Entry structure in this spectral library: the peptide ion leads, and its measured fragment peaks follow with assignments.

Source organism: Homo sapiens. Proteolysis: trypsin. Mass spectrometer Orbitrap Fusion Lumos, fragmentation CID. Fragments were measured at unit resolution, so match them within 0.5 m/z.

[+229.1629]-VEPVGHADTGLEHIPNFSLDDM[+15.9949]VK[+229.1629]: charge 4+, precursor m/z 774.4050
376.30 [51.3%] "y1"
424.85 [15.3%] "b6(2+)"
475.37 [22.8%] "y2"
481.37 [10.2%]
490.33 [25.8%]
491.42 [9.2%]
515.35 [14.0%]
517.77 [10.9%]
524.75 [28.4%]
538.68 [10.6%]
546.84 [9.1%]
547.46 [17.8%]
554.36 [15.1%]
555.62 [10.5%]
562.51 [18.7%]
568.55 [11.3%] "b9(2+)"
590.52 [13.7%]
603.49 [20.1%]
604.53 [11.7%]
622.47 [12.2%] "y3"
632.63 [13.3%]
634.45 [12.3%]
641.31 [9.4%]
653.55 [11.0%] "b11(2+)"
654.35 [9.5%]
669.75 [13.2%]
672.59 [9.5%]
673.48 [9.5%]
674.40 [10.6%]
678.58 [10.0%]
681.99 [18.8%]
687.02 [11.6%]
693.02 [13.1%]
695.80 [11.4%]
697.12 [18.4%]
699.23 [13.8%]
704.94 [50.5%]
705.86 [45.4%]
706.47 [40.3%]
711.22 [33.1%]
712.69 [12.1%]
713.41 [9.9%]
716.75 [14.8%]
718.00 [22.3%] "b12(2+)"
723.02 [11.8%]
730.55 [10.5%]
735.59 [9.4%]
736.59 [9.0%]
737.44 [17.6%] "y4"
742.69 [50.0%]
748.77 [15.3%]
750.59 [35.0%]
751.58 [19.7%]
752.34 [38.5%]
753.45 [27.2%]
754.23 [35.3%]
756.93 [27.0%]
758.69 [56.7%]
759.45 [14.0%]
762.86 [52.7%]
765.78 [29.4%]
786.74 [68.1%] "b13(2+)"
797.37 [33.9%]
825.34 [42.0%] "b21(3+)"
834.66 [9.3%]
843.22 [100.0%] "b14(2+)"
851.59 [12.2%]
852.56 [28.2%] "y5"
860.12 [15.5%]
861.49 [18.4%]
867.76 [10.7%]
868.67 [10.0%]
874.31 [61.3%] "b22(3+)"
876.86 [40.9%]
879.57 [13.4%]
898.33 [9.0%]
901.48 [10.8%]
903.54 [13.4%]
904.49 [11.6%]
907.57 [56.1%] "b23(3+)"
912.33 [51.8%]
915.42 [16.3%]
916.96 [19.2%]
965.48 [10.1%] "y6"
966.64 [20.7%]
967.60 [10.3%]
969.12 [11.3%]
973.84 [13.6%]
994.55 [9.3%]
1022.35 [15.8%]
1031.24 [12.4%] "y16(2+)"
1048.16 [10.3%]
1056.73 [10.6%]
1122.62 [12.7%]
1124.57 [25.5%]
1125.55 [10.3%]
1180.04 [10.4%]
1211.69 [20.6%]
1212.67 [15.1%]
1270.64 [9.2%] "y21(2+)"
Confidence: 0.99

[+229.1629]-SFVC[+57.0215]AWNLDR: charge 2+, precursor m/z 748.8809
230.15 [9.4%]
273.05 [2.9%]
289.22 [2.5%] "a1"
317.24 [13.1%] "b1"
370.15 [3.1%]
376.26 [5.3%]
386.20 [4.0%] "y3-17"
415.23 [3.3%]
418.22 [2.6%]
436.31 [9.2%] "a2"
446.29 [3.0%] "b2-18"
459.37 [3.8%]
464.28 [26.0%] "b2"
486.31 [2.8%]
500.25 [5.7%] "y4-17"
504.34 [2.9%]
505.38 [3.2%]
517.27 [9.9%] "y4"
535.43 [7.4%] "a3"
563.37 [27.0%] "b3"
604.31 [6.8%]
632.36 [5.2%]
637.22 [3.5%]
643.25 [6.3%]
645.66 [4.0%]
646.39 [5.4%]
653.23 [2.6%]
667.38 [5.2%]
668.44 [6.7%]
669.38 [5.6%]
670.65 [5.8%]
686.45 [6.8%] "y5-17"
689.85 [3.0%]
695.61 [18.1%]
703.33 [32.2%] "y5"
708.87 [5.6%]
716.99 [37.0%]
718.12 [2.9%]
723.44 [21.1%] "b4"
726.02 [3.7%]
727.02 [4.8%]
727.89 [7.2%]
731.01 [4.2%]
731.95 [8.1%]
734.12 [5.5%]
740.08 [40.3%] "prec-18(2+)"
756.41 [2.5%] "y6-18"
763.48 [2.7%]
766.47 [4.7%] "a5"
769.01 [6.3%]
769.73 [10.6%]
774.44 [14.4%] "y6"
775.52 [3.6%] "y6 isotope"
781.73 [2.6%]
783.44 [6.3%]
794.45 [41.8%] "b5"
801.67 [4.9%]
830.10 [2.8%]
837.17 [3.0%]
855.32 [4.3%]
856.49 [2.4%]
863.69 [3.1%]
867.04 [2.4%]
872.81 [2.9%]
898.48 [3.0%]
917.46 [3.5%] "y7-17"
931.21 [3.8%]
932.10 [5.0%]
934.46 [35.4%] "y7"
935.33 [4.6%] "y7 isotope"
952.56 [6.6%] "a6"
969.49 [4.1%]
979.67 [2.5%]
980.52 [24.4%] "b6"
997.61 [3.9%]
1033.56 [31.7%] "y8"
1034.46 [3.6%] "y8 isotope"
1094.56 [25.1%] "b7"
1095.54 [4.3%] "b7 isotope"
1096.72 [4.0%]
1097.65 [7.0%]
1106.11 [2.4%]
1162.99 [6.1%]
1180.61 [28.9%] "y9"
1181.62 [2.5%] "y9 isotope"
1207.66 [14.7%] "b8"
1267.66 [26.6%]
1268.67 [2.9%]
1303.69 [2.7%]
1304.65 [3.2%] "b9-18"
1305.64 [4.5%] "b9-17"
1321.69 [2.7%]
1322.68 [100.0%] "b9"
1323.62 [7.4%] "b9 isotope"
1338.67 [32.4%]
1339.67 [39.3%]
1340.69 [23.6%]
1341.71 [27.5%]
1342.66 [19.9%]
1343.33 [2.4%]
Confidence: 0.99

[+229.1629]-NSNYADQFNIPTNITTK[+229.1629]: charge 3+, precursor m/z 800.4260
376.34 [3.3%] "y1"
426.30 [1.3%]
477.36 [4.2%] "y2"
478.34 [1.3%] "y2 isotope"
493.65 [3.1%]
502.59 [26.5%] "y7(2+)"
511.74 [1.0%]
527.32 [1.1%]
559.15 [2.6%] "y8(2+)"
576.49 [1.1%]
578.42 [16.8%] "y3"
579.44 [5.6%] "y3 isotope"
585.59 [6.3%] "b8(2+)"
616.23 [1.3%]
620.01 [1.2%]
628.67 [1.2%]
633.71 [1.3%]
642.67 [8.4%] "b9(2+)"
676.67 [1.3%]
685.16 [1.5%]
689.59 [1.6%]
690.50 [2.9%]
691.53 [3.1%] "y4"
692.54 [1.3%] "y4 isotope"
699.21 [100.0%] "b10(2+)"
708.36 [1.4%]
779.41 [3.0%] "b5"
780.48 [1.5%] "b5 isotope"
783.05 [1.5%]
783.85 [1.0%]
788.96 [7.4%] "b12-18(2+)"
894.44 [1.7%]
895.40 [1.1%]
902.83 [1.0%]
903.54 [2.7%]
911.91 [33.9%] "b14(2+)"
962.48 [2.1%]
985.66 [1.6%]
986.62 [3.0%] "y7-17"
987.57 [1.4%] "y7-17 isotope"
1003.70 [41.0%] "y7"
1004.65 [29.8%] "y7 isotope"
1005.69 [1.5%]
1022.51 [3.1%] "b7"
1023.48 [2.1%] "b7 isotope"
1169.55 [1.4%] "b8"
1170.54 [1.4%]
1283.60 [2.0%] "b9"
1284.62 [2.6%]
1396.69 [11.2%] "b10"
1397.68 [15.6%]
1398.81 [1.4%]
Confidence: 0.99

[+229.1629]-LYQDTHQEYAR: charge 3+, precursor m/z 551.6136
175.15 [1.1%]
194.97 [2.1%]
222.07 [1.5%]
239.10 [9.5%]
246.15 [1.2%]
324.67 [1.5%]
343.23 [2.2%] "b1"
367.14 [2.0%]
384.68 [2.3%]
402.26 [20.2%] "y6(2+)"
409.22 [7.6%] "y3"
422.32 [1.4%]
426.09 [2.2%]
430.75 [1.2%]
435.31 [1.1%]
444.11 [13.9%] "y7-17(2+) or y7-18(2+)"
452.75 [100.0%] "y7(2+)"
453.71 [1.0%]
458.29 [1.8%]
463.34 [1.8%]
471.27 [3.5%]
472.24 [2.9%]
480.34 [10.2%]
485.35 [5.2%] "b6-18(2+)"
494.37 [12.3%] "b6(2+)"
496.19 [1.0%]
501.20 [1.3%]
502.89 [5.3%]
506.31 [3.7%] "b2"
508.95 [1.0%]
510.35 [1.7%]
514.18 [1.1%]
515.89 [1.9%]
520.25 [1.5%]
521.74 [1.9%]
523.41 [1.5%]
525.18 [1.2%]
527.69 [1.9%]
530.28 [10.2%]
531.07 [5.1%]
531.89 [1.1%]
533.77 [2.6%]
535.22 [1.3%]
536.97 [2.4%]
538.24 [16.7%] "y4"
539.65 [12.5%]
540.74 [1.2%]
542.76 [3.8%]
545.74 [24.5%] "prec-18(3+)"
558.31 [2.1%] "b7(2+)"
608.68 [1.1%]
622.84 [8.3%] "b8(2+)"
634.37 [3.5%] "b3"
648.31 [3.1%] "y5-18"
649.24 [5.0%]
655.83 [1.4%]
666.35 [48.8%] "y5"
667.31 [5.4%] "y5 isotope"
690.36 [1.4%]
704.32 [4.9%] "b9(2+)"
730.59 [1.2%]
739.73 [5.5%]
740.44 [1.1%]
748.47 [5.0%]
749.42 [89.7%] "b4"
750.41 [7.8%] "b4 isotope"
803.36 [5.9%] "y6"
806.44 [1.5%]
832.44 [4.2%] "b5-18"
850.44 [16.6%] "b5"
851.43 [1.8%] "b5 isotope"
904.44 [1.1%]
987.48 [1.7%]
1019.40 [1.1%]
Confidence: 0.99